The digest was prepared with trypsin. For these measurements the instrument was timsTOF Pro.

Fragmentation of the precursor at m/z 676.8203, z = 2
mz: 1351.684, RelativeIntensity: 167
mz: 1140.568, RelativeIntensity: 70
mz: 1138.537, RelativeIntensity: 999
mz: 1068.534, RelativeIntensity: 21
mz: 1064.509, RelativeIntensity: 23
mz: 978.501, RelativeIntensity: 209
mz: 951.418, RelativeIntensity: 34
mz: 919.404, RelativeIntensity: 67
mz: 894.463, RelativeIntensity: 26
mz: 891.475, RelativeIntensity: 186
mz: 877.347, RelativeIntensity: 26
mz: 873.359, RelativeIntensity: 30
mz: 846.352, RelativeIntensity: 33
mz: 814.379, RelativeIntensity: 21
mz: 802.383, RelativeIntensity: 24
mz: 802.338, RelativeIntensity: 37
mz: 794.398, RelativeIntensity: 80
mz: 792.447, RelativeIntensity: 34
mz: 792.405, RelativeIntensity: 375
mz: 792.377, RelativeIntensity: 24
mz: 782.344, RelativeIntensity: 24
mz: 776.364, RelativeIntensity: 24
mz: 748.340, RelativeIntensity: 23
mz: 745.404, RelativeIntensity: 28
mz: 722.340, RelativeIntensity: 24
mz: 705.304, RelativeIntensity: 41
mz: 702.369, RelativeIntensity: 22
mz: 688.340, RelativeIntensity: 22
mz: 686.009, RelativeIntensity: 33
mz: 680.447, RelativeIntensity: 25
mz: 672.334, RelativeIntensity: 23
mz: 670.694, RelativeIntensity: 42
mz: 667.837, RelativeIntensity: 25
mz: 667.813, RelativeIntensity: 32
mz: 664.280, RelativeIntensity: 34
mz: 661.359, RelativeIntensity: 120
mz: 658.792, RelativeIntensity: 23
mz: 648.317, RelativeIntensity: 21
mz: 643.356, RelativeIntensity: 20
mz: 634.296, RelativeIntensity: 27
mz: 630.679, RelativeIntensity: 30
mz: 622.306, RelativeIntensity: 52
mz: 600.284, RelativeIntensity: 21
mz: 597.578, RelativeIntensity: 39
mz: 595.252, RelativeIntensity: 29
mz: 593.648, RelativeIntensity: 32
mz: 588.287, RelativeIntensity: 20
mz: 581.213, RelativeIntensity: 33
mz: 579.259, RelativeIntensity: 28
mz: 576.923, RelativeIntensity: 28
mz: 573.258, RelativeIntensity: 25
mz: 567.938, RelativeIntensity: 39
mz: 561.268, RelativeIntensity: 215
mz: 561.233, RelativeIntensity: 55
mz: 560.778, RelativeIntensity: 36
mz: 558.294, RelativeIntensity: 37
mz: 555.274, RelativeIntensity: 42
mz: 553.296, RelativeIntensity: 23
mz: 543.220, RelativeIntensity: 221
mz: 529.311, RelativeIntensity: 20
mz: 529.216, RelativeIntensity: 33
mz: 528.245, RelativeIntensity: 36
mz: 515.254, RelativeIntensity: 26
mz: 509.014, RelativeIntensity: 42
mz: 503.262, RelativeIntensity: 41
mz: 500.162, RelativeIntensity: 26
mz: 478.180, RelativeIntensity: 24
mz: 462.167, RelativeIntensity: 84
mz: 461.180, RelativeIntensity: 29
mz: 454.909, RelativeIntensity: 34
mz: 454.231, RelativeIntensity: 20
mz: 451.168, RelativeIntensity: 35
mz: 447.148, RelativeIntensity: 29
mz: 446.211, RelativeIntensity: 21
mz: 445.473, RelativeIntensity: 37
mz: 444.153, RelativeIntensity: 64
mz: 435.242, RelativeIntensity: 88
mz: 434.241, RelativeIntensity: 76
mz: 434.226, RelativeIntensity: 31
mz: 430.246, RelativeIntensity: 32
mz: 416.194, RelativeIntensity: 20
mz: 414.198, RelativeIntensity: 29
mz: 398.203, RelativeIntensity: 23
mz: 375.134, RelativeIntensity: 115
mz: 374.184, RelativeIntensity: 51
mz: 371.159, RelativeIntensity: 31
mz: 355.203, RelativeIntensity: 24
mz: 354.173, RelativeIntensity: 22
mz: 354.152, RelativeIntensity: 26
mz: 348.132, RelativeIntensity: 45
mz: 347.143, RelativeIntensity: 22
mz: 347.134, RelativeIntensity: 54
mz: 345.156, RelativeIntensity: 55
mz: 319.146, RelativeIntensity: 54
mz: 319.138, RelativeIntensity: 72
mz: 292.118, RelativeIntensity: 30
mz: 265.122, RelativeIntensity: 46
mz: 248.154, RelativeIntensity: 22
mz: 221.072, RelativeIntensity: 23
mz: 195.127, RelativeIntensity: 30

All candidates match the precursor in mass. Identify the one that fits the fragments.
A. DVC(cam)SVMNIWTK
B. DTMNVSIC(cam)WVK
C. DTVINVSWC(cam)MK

A
Matches among the b and y ions: 10 for A, 5 for B and 0 for C.

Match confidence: very strong, 99%
Matched peaks: 345.16 int(VMN), 347.13 a3, 375.13 b3, 434.24 y3, 444.15 b4-18, 462.17 b4, 478.18 int(C(cam)SVM), 529.31 y4-18, 543.22 b5-18, 560.78 y9-18^2, 561.23 b5, 561.27 y9-17^2, 643.36 y5-18, 661.36 y5, 667.81 p-18^2, 792.41 y6, 891.48 y7, 919.40 b8, 978.50 y8, 1138.54 y9